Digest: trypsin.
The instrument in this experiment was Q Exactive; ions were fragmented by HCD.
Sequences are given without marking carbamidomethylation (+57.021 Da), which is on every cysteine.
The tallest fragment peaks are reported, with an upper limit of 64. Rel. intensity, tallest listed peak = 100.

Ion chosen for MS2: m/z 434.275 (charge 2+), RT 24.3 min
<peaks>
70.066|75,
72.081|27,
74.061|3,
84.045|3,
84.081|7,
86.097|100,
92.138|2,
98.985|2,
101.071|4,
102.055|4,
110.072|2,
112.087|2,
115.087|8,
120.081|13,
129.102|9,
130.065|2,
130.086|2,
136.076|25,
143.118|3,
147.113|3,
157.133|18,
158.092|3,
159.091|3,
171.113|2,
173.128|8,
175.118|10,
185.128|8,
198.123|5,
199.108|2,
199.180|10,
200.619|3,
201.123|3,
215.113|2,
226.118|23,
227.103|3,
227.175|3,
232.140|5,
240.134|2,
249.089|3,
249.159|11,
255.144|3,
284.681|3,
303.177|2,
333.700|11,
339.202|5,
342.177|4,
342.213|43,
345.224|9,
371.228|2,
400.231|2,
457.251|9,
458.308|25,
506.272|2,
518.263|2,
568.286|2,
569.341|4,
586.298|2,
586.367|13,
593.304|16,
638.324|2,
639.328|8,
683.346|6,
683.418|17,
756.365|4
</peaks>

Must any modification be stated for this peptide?
No.

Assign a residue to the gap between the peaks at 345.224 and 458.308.
The spacing comes out at 113.084. That corresponds to leucine or isoleucine (L/I), residue mass 113.084.

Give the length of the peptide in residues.
Residue count: 8.

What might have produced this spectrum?
LAPQIIGR (near certain)

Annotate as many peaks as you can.
| m/z | ion |
|---|---|
| 175.12 | y1 |
| 232.14 | y2 |
| 345.22 | y3 |
| 458.31 | y4 |
| 586.37 | y5 |
| 683.42 | y6 |
| 342.21 | y6 2+ |
| 185.13 | b2 |
| 158.09 | y1-NH3 |
| 215.11 | y2-NH3 |
| 569.34 | y5-NH3 |
| 333.70 | y6-NH3 2+ |
| 157.13 | a2 |
| 143.12 | int(IG-CO) |
| 171.11 | int(IG) |
| 198.12 | int(PQ-CO) |
| 199.18 | int(II-CO) |
| 226.12 | int(PQ) |
| 227.18 | int(II) |
| 339.20 | int(PQI) |
| 70.07 | Imm-P |
| 84.05 | Imm-Q-NH3 |
| 86.10 | Imm-L/I |
| 101.07 | Imm-Q |
| 112.09 | Imm-R-NH3 |

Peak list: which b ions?
b2.

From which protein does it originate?
Citrate synthase (Cthe_3027, A3DJU4, Acetivibrio thermocellus), residues 372 to 379.